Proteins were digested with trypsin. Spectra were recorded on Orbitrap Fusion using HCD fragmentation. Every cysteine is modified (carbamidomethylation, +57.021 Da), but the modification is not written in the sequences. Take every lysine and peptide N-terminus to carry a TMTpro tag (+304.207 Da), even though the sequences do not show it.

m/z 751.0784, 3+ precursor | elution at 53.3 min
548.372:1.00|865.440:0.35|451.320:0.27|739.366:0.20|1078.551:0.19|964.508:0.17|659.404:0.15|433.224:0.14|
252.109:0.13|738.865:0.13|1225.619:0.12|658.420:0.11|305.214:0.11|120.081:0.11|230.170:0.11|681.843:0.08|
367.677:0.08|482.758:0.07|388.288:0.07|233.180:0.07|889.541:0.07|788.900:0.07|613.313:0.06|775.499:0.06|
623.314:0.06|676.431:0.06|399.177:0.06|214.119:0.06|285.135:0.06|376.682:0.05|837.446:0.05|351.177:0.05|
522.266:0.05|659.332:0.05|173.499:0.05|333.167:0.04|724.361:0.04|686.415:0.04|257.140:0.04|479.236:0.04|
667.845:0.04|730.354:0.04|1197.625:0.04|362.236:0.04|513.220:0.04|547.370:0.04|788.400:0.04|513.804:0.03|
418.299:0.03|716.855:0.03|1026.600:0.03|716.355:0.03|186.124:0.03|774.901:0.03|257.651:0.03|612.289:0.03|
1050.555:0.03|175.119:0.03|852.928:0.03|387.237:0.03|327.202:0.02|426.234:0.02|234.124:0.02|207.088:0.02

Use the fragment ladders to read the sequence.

The precursor ion (m/z 751.0784, charge 3+) has a neutral mass of 2250.213 Da.

y-ion series, C-terminus onward, starting at 19.018 (water plus a proton):
y1 451.320: +432.302 = K(+304.21)
y2 548.372: +97.052 = P
y3 676.431: +128.059 = Q
y4 775.499: +99.068 = V
y5 889.541: +114.042 = N
y6 1026.600: +137.059 = H
Last y ion to MH+: 1224.62 = a gap that this step does not resolve

The b-ion series, read from the N-terminus, with a start of 1.007 (one proton):
b1 362.236: +361.229 = G with the terminal +304.21
b2 522.266: +160.030 = C(+57.02)
b3 623.314: +101.048 = T
b5 865.440: +242.126 = a gap consistent with E + L/I
b6 964.508: +99.068 = V
b7 1078.551: +114.043 = N
b8 1225.619: +147.068 = F

Putting the steps together: GCT[gap 242.126]VNFHNVQPK. This is not a full sequence.

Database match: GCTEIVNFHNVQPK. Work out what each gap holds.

Gap 242.126 -> EI (242.127)
Total: 2250.208 Da calculated, 2250.213 Da from the precursor.

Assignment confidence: 99%
Peaks accounted for:
imm(F) 120.08
VN-CO internal 186.12
VN internal 214.12
HN internal 252.11
FH-CO internal 257.14
FH internal 285.14
whole tag 305.21
IVN internal 327.20
HNV internal 351.18
b1 362.24
NFH internal 399.18
y1 451.32
HNVQ internal 479.24
NFHN internal 513.22
y6^2+ 513.80
b2 522.27
y2 548.37
b3 623.31
y3-H2O 658.42
y3-NH3 659.40
y3 676.43
b9^2+ 681.84
b10-NH3^2+ 730.35
b10^2+ 738.87
b10^2+ isotope 739.37
y4 775.50
b11^2+ 788.40
b11^2+ isotope 788.90
a5 837.45
b5 865.44
y5 889.54
b6 964.51
y6 1026.60
a7 1050.56
b7 1078.55
a8 1197.63
b8 1225.62